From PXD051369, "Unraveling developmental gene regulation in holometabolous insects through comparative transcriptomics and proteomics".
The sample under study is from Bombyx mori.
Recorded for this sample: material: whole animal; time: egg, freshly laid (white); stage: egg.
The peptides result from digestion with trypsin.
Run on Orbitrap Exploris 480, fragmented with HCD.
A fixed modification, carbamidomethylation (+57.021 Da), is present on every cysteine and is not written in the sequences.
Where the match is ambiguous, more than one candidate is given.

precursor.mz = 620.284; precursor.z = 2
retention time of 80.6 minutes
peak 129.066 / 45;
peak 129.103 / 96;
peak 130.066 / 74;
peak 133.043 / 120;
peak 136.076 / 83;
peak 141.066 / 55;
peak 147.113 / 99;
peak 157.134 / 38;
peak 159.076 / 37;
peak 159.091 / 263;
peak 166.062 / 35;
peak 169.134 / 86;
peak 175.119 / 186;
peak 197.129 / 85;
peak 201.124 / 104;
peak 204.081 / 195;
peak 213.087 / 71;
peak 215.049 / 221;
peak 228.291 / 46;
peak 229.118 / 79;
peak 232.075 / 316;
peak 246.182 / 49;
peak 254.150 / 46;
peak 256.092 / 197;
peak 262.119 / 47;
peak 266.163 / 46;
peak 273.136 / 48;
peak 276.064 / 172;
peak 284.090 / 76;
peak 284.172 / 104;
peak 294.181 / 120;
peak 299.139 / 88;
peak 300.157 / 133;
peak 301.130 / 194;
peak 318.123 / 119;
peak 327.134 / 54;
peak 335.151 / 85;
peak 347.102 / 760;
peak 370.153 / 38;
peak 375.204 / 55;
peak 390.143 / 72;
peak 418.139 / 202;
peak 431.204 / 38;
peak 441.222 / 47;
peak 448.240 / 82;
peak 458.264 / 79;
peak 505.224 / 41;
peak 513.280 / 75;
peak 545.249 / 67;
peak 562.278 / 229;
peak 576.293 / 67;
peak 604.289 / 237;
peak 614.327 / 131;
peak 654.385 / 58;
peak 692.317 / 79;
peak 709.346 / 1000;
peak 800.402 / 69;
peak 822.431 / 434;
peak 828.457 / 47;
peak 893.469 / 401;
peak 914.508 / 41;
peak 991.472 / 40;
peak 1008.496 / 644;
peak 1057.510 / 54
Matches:
  ACDAIFNLCR: 0.99
Mods: only the fixed ones; Elemental formula: C51H82N16O16S2; Calculated monoisotopic mass: 1238.5536 Da; Intensity explained: 60%; Bonds covered: 7 of 9; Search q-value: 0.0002
Interpreted peaks: 175.119: y1 +R | 335.151: y2 +C | 562.278: y4 +NL | 709.346: y5 +F | 822.431: y6 +I | 893.469: y7 +A | 1008.496: y8 +D | 232.075: b2 +AC | 347.102: b3 +D | 418.139: b4 +A | 318.123: y2-NH3 | 431.204: y3-NH3 | 545.249: y4-NH3 | 692.317: y5-NH3 | 991.472: y8-NH3 | 204.081: a2 | 390.143: a4 | 262.119: internal-FN | 276.064: internal-CD | 300.157: internal-DAI | 375.204: internal-IFN | 133.043: immonium C(cam)